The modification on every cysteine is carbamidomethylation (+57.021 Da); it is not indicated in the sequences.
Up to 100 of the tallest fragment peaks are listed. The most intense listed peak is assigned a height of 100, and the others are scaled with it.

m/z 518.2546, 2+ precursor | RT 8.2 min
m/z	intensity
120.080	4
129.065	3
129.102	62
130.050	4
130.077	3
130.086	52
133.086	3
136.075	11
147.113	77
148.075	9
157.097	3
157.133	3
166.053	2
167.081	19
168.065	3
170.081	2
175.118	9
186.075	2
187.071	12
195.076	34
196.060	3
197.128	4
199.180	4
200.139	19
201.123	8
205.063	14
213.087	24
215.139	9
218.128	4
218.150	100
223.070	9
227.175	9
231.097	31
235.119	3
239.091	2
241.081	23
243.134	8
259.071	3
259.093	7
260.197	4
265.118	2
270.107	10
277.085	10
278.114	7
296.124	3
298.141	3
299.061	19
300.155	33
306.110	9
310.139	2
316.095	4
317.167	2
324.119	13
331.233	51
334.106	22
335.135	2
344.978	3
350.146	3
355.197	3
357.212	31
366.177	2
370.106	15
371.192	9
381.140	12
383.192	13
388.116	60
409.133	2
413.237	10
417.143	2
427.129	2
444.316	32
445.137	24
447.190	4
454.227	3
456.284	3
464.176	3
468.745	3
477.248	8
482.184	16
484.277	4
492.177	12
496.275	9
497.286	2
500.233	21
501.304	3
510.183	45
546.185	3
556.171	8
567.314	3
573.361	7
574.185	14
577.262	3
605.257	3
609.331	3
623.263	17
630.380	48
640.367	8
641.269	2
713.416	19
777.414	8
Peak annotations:
* 147.113 = y1
* 218.150 = y2
* 331.233 = y3
* 444.316 = y4
* 573.361 = y5
* 630.380 = y6
* 777.414 = y7
* 259.093 = b2
* 129.102 = y1-H2O
* 130.086 = y1-NH3
* 200.139 = y2-H2O
* 201.123 = y2-NH3
* 713.416 = y7-CH4SO
* 241.081 = b2-H2O
* 388.116 = b3-H2O
* 445.137 = b4-H2O
* 574.185 = b5-H2O
* 231.097 = a2
* 187.071 = int. GE
* 199.180 = int. IL-CO
* 205.063 = int. M[Oxidation]G
* 215.139 = int. EI-CO
* 227.175 = int. IL
* 243.134 = int. EI
* 277.085 = int. EM[Oxidation]
* 300.155 = int. GEI
* 316.095 = int. EM[Oxidation]G-H2O
* 334.106 = int. EM[Oxidation]G
* 413.237 = int. GEIL
* 447.190 = int. M[Oxidation]GEI
Best hit: EEM[Oxidation]GEILAK
Match confidence: 0.99
Mods: oxidation on M3 | Monoisotopic mass: 1034.4954 Da | Error: -0.7 ppm | Matched intensity: 60% | Bond coverage: 7 of 8 | Precursor neutral mass: 1034.495 Da | Stretches of unproven order: none

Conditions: Digestion was done with trypsin. Acquisition: HCD on Q Exactive HF.